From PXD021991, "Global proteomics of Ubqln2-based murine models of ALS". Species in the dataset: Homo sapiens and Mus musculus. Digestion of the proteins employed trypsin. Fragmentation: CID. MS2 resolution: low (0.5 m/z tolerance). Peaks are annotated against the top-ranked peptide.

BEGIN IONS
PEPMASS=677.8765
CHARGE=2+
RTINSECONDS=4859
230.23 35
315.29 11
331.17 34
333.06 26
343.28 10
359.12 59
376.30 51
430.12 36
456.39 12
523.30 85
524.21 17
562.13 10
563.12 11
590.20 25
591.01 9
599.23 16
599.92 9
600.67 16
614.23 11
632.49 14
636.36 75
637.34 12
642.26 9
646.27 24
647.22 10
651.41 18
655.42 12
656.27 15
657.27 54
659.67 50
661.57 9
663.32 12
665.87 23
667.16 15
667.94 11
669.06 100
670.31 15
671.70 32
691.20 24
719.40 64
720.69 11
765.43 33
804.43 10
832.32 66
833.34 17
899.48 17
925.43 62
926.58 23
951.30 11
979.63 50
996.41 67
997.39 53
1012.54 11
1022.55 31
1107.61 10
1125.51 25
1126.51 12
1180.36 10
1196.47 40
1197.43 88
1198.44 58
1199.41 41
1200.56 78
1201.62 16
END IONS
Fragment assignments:
a1	331.17
b1	359.12
y1	376.30
b2	430.12
y2	523.30
y2 iso1	524.21
a3	562.13
b3	590.20
b3 iso1	591.01
y3	636.36
y3 iso1	637.34
precursor-H2O++	669.06
b4	719.40
y4	765.43
b5	832.32
b5 iso1	833.34
y5	925.43
y5 iso1	926.58
y6	996.41
y6 iso1	997.39
Candidate: [TMT6plex]-EAC[Carbamidomethyl]EIFK[TMT6plex]
Conf.: tentative, 60%
Lower-ranked matches: [TMT6plex]-EAC[Carbamidomethyl]ELFK[TMT6plex] (speculative, 35%)
I/L variants: identical fragment masses.
Neutral mass: 1353.738 Da